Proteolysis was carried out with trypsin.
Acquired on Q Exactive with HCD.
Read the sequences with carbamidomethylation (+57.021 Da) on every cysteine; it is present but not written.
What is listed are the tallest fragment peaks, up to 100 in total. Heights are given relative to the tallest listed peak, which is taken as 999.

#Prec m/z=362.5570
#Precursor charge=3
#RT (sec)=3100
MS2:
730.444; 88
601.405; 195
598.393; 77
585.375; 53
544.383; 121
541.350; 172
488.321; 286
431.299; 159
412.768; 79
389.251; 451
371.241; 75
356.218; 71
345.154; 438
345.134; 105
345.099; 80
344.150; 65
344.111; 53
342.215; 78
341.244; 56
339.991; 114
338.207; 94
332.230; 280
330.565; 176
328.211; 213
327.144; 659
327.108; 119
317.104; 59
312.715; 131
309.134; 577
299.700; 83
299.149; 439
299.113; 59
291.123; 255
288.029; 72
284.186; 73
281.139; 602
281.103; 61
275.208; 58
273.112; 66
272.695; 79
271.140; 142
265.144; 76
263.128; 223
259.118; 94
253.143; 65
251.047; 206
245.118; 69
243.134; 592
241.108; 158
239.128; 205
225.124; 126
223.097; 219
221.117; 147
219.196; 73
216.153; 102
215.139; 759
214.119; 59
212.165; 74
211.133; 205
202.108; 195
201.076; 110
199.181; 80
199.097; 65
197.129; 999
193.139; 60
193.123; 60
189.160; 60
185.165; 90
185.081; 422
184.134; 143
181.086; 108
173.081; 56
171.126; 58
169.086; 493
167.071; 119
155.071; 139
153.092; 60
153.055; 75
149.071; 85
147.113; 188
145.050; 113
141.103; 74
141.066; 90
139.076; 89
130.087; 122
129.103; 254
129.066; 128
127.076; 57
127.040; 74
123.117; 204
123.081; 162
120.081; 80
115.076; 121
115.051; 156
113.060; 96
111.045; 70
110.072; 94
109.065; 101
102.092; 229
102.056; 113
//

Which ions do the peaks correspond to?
[(102.056, "a1"), (129.103, "y1-H2O"), (130.087, "y1-NH3"), (147.113, "y1"), (215.139, "a2"), (225.124, "b2-H2O"), (243.134, "b2"), (338.207, "b3-H2O"), (356.218, "b3"), (371.241, "y2-H2O"), (389.251, "y2"), (488.321, "y3"), (601.405, "y4"), (730.444, "y5")]

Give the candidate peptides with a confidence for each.
ELLEIVK[GG]K
Reliability: 0.99

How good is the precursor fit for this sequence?
Calculated m/z: 362.5570; error: 0.0 ppm.

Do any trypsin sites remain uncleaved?
No, none.

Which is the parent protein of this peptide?
S-adenosylmethionine synthase isoform type-2 (MAT2A, P31153), residues 344 to 351.